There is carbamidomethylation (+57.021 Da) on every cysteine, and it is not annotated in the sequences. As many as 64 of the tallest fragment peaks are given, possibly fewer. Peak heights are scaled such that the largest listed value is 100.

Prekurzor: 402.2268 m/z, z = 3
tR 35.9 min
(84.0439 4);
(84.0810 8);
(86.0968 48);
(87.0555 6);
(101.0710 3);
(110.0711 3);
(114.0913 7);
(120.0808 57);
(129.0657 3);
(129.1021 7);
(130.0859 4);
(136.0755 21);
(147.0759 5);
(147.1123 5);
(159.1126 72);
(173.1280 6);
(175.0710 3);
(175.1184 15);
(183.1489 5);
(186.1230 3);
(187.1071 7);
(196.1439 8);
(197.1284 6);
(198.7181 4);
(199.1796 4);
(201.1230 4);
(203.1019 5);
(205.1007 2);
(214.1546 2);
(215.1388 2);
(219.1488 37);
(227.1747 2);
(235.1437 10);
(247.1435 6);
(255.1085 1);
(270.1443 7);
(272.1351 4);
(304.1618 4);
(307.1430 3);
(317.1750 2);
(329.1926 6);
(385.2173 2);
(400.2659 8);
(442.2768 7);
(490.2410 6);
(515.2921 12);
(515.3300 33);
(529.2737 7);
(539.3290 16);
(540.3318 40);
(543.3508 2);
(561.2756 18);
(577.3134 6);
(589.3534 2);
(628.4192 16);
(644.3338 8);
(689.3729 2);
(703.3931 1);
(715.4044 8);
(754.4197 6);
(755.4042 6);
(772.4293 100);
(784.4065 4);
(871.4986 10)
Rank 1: SVFVGSIDRPK [very high, 99%]
Chemical formula: C54H89N15O16 | Error: -2.2 ppm | Bond coverage: 7 of 10 | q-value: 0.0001 | Protein match: Hemicentin-1 (A0A5K4FDL1)
Ion assignments: 84.0810 (immonium K-NH3), 86.0968 (immonium L/I), 120.0808 (immonium F), 129.1021 (y1-H2O), 130.0859 (y1-NH3), 147.1123 (y1), 159.1126 (a2), 173.1280 (int(SI-CO)), 187.1071 (b2), 201.1230 (int(SI)), 219.1488 (int(VF-CO)), 247.1435 (int(VF)), 272.1351 (int(DR)), 385.2173 (int(IDR)), 400.2659 (y3), 515.2921 (y4), 715.4044 (y6), 754.4197 (y7-H2O), 755.4042 (y7-NH3), 772.4293 (y7), 871.4986 (y8)

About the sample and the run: The sample is from Schistosoma mansoni. The sample: material: esophageal fragment of adult worm; time: adult, 45 days after mouse infection. Protease: trypsin. Measured on Q Exactive HF.